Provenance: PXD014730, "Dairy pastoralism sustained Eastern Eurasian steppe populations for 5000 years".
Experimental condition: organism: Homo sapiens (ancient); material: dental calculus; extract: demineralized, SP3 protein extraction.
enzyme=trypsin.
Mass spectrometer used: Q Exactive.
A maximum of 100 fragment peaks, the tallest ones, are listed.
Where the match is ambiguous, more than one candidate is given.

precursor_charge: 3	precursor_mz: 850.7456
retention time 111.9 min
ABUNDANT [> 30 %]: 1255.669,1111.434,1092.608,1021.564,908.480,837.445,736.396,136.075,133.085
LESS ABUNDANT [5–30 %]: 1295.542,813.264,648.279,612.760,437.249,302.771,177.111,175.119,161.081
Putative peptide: YDSM(+15.99)GAGDVAQLAYALATGIEYVR (fairly confident, 90%)
Modifications: oxidation on M4
Calculated mass: 2549.2108 Da
Precursor error: +1.6 ppm
Cleavages seen: 10 of 23
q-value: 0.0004
Measured neutral mass: 2549.215 Da
Order not fixed by the main ion series: Y1-D8, V9-Q11, L12-A13, G19-E21, Y22-V23
Peak assignments: y1+ = 175.12 | y3+ = 437.25 | y6+ = 736.40 | y7+ = 837.45 | y8+ = 908.48 | y9+ = 1021.56 | y10+ = 1092.61 | y11+ = 1255.67 | b8+ = 813.26 | b11+ = 1111.43 | b13+ = 1295.54 | imm(Y) = 136.08